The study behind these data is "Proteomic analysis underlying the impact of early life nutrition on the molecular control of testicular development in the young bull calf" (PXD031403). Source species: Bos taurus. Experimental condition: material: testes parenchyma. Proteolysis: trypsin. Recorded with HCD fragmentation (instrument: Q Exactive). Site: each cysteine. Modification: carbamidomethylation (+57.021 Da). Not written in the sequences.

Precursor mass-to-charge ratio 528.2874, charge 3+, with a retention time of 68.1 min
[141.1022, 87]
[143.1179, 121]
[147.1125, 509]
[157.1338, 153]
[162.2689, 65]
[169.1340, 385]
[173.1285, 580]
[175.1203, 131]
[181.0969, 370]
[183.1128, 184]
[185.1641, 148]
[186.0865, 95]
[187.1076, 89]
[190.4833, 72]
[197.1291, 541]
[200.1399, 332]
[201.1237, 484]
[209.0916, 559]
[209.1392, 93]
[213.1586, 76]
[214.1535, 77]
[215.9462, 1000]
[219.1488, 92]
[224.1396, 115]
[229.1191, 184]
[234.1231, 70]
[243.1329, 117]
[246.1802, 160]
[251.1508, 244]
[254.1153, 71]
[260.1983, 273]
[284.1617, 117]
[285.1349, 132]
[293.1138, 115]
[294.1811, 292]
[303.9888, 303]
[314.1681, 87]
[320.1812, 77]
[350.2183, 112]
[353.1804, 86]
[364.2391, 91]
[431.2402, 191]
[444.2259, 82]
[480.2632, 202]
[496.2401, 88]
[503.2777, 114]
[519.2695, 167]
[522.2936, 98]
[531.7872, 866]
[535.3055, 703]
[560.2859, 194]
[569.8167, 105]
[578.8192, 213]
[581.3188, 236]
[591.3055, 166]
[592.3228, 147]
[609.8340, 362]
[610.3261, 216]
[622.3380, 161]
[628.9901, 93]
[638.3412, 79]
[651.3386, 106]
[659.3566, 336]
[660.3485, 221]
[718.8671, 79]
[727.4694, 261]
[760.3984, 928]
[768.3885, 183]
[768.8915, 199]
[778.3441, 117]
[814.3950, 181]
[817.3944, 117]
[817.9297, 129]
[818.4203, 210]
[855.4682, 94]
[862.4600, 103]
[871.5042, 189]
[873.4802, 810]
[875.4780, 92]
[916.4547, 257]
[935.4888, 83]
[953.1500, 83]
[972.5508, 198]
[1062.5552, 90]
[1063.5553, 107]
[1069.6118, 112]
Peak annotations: y1 (147.11), b2-H2O (209.09), SPV internal (284.16), y2 (294.18), y3 (431.24), b5-H2O (496.24), y9^2 (535.31), y4 (560.29), y10-H2O^2 (569.82), y10^2 (578.82), y11^2 (622.34), y5 (659.36), b13^2 (718.87), y6 (760.40), y7-H2O (855.47), y7 (873.48), y8 (972.55), y9 (1069.61)
Putative peptide: EPISSPVITVEHFK - secure, 99%
Mods: none; Monoisotopic mass: 1581.8403 Da; Matched intensity: 30%; Protein: AP2-associated protein kinase 1 (AAK1, H2XJE8); Taxon: Bos taurus; Residues the ladder does not order: E1-I3